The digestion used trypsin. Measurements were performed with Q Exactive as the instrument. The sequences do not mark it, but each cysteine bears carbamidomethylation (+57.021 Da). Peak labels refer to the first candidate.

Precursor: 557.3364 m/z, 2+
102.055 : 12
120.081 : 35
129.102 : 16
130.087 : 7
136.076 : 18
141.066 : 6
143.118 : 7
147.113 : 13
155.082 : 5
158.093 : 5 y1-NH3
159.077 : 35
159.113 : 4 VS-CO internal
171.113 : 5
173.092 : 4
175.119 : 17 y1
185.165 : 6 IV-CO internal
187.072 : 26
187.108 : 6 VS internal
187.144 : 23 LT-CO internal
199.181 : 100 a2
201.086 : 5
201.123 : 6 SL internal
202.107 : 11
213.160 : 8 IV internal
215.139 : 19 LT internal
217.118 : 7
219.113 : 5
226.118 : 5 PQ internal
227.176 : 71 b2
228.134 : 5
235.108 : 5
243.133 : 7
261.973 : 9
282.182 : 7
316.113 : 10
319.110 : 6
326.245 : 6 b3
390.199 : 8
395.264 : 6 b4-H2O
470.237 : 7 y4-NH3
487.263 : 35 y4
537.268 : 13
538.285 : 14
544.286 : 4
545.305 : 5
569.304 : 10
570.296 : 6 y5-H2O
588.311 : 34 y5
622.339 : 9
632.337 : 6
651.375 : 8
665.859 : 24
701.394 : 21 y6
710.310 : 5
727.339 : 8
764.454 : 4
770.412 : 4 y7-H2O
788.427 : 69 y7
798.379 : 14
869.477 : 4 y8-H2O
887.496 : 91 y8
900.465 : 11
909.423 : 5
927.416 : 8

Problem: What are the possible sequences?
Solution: LIVSLTPQSR [firm]

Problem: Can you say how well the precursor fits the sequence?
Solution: The theoretical m/z is 557.3350, which gives an error of +2.6 ppm.

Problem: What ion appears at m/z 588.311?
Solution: m/z 588.311 is due to y5, that is, the last 5 residues (TPQSR), charge 1+.

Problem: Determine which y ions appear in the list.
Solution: y1, y4, y5, y6, y7 and y8.